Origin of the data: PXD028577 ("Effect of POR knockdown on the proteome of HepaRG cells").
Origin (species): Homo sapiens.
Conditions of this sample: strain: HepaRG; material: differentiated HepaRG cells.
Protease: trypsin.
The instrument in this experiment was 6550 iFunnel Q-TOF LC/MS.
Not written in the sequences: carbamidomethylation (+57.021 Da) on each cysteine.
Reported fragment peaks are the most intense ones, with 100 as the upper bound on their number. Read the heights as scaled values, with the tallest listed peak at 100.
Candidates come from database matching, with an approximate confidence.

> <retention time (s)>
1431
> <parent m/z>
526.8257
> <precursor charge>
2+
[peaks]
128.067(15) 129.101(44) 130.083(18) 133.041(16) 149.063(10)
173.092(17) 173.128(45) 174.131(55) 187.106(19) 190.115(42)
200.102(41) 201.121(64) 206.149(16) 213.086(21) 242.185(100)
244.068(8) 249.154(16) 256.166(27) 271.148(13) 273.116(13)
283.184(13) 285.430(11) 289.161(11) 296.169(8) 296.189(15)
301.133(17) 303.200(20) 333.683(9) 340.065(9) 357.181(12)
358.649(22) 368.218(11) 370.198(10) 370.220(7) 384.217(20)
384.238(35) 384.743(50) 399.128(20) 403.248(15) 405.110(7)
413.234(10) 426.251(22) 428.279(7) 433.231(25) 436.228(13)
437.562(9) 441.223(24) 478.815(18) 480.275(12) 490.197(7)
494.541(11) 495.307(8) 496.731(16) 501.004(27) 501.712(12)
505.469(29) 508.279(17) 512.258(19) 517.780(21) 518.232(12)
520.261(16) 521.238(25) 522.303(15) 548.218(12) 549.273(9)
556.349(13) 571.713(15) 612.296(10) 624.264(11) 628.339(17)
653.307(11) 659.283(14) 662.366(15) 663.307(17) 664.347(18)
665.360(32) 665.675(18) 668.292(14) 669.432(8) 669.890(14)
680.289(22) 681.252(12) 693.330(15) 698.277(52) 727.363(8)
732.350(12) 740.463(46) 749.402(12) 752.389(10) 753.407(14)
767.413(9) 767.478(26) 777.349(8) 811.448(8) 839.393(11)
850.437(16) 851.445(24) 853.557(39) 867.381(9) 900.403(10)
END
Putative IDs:
- AQIALQPALK (more likely than not, 70%)
- something else (less likely, 30%)
Neutral mass: 1051.637 Da
Marked peaks: 129.101 (y1-H2O), 200.102 (b2), 242.185 (y2-H2O), 384.217 (b4), 428.279 (y4), 480.275 (b5-NH3), 556.349 (y5), 669.432 (y6), 740.463 (y7), 853.557 (y8)